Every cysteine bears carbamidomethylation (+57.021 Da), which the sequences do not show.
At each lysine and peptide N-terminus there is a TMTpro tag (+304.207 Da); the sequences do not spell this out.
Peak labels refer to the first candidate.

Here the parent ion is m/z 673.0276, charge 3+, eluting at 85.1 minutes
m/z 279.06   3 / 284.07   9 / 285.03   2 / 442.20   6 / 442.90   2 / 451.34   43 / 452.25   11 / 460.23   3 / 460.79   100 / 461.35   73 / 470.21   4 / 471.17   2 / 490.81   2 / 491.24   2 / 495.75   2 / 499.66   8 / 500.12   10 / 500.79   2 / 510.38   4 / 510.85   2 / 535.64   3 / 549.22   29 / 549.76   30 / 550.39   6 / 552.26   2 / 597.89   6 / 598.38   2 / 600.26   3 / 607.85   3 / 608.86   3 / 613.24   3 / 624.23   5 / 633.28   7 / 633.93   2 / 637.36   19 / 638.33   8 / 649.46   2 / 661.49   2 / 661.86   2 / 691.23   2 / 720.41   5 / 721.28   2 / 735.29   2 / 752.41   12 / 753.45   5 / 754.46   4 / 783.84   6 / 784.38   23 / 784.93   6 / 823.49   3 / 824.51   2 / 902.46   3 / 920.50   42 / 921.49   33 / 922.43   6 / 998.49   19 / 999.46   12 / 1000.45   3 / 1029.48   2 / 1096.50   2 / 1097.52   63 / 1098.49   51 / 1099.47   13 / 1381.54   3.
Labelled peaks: y1 (451.34), y1 13C (452.25), y5++ (460.79), b6-H2O++ (490.81), b1 (491.24), b6++ (500.12), y6++ (510.38), b7++ (549.76), b8++ (597.89), b9++ (633.28), y2 (637.36), y2 13C (638.33), b4 (720.41), b4 13C (721.28), y3 (752.41), y3 13C (753.45), b11++ (784.38), y4 (823.49), y4 13C (824.51), y5-H2O (902.46), y5 (920.50), b6 (998.49), b6 13C (999.46), b7 (1097.52), b7 13C (1098.49)
Match: WGTAYDVPADWK [99%]
Mods: only the fixed ones
Elemental formula: C83[13C]14H139N17[15N]4O25
Calculated mass: 2016.0602 Da
Mass error: +0.4 ppm
Intensity explained: 65%
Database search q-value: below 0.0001
Observed mass: 2016.061 Da

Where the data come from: Species: Streptomyces formicae. The sample: material: whole-cell biomass; medium: SFM agar; time: 5 days growth. Enzymatic digestion was performed using trypsin. Spectra were recorded on Orbitrap Eclipse using CID fragmentation. Fragment tolerance: 0.5 m/z.